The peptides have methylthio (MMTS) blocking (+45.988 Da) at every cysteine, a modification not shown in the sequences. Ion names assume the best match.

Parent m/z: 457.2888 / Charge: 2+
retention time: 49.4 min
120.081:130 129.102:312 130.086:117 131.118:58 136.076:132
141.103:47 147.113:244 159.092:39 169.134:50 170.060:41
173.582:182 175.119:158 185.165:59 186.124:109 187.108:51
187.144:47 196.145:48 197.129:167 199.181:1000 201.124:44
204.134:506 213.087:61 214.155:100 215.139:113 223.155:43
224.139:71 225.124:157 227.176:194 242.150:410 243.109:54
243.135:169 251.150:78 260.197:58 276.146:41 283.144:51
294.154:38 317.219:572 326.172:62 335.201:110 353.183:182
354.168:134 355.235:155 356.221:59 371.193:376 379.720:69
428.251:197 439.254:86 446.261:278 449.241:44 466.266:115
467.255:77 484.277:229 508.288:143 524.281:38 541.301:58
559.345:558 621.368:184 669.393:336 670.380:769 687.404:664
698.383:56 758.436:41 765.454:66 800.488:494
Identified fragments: y1-H2O at 129.102, y1-NH3 at 130.086, y1 at 147.113, y2-H2O at 186.124, y2-NH3 at 187.108, a2 at 199.181, y2 at 204.134, LQ-CO internal at 214.155, LE-CO internal at 215.139, LE-H2O internal at 225.124, b2 at 227.176, LQ internal at 242.150, LE internal at 243.135, y3 at 317.219, y6-H2O++ at 335.201, QLE-H2O internal at 353.183, b3 at 355.235, LEI internal at 356.221, QLE internal at 371.193, y4-H2O at 428.251, y4 at 446.261, LQLE internal at 484.277, y5 at 559.345, y6-H2O at 669.393, y6-NH3 at 670.380, y6 at 687.404, y7 at 800.488
Candidate peptides:
1. ILQLEIGK [0.98]
Modified residues: none; Mass error: -1.5 ppm; Explained intensity: 75%; Specificity: one end was not made by the enzyme

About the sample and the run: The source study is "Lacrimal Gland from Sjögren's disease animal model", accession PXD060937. Sample: Mus musculus. The peptides come from proteins digested with trypsin. Precursors were fragmented using HCD; instrument: Orbitrap Fusion ETD.